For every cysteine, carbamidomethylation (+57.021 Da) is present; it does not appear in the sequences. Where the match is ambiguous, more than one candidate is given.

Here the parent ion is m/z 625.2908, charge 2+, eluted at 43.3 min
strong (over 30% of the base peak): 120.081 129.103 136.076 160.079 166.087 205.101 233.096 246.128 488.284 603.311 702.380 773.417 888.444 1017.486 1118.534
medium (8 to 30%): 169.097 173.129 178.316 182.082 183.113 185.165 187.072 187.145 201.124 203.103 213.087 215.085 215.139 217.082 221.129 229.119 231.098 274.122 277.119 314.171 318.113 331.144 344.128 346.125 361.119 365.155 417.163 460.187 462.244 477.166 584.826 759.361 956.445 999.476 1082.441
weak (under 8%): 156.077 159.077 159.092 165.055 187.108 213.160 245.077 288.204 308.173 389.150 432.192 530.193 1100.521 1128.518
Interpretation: MTEDAVDAERL (confidence 99%)
Theoretical neutral mass: 1248.5656 Da | Mass error: +1.1 ppm | Explained intensity: 55% | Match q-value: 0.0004 | Cleavage: one end was not made by the enzyme
Annotation: y2 288.204, y4 488.284, y5 603.311, y6 702.380, y7 773.417, y8 888.444, y9 1017.486, y10 1118.534, b2 233.096, b4 477.166, y9-H2O 999.476, y10-H2O 1100.521, b2-H2O 215.085, b3-H2O 344.128, b5-H2O 530.193, a2 205.101, int DA-CO 159.077, int DA 187.072, int TE-CO 203.103, int TE-H2O 213.087, int ED-CO 217.082, int TE 231.098, int ED 245.077, int TED 346.125, int TEDA 417.163

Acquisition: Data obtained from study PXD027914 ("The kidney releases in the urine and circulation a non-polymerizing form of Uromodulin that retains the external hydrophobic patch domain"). Organism of origin: Homo sapiens. Protease for the digest: chymotrypsin. MS/MS fragmentation: HCD.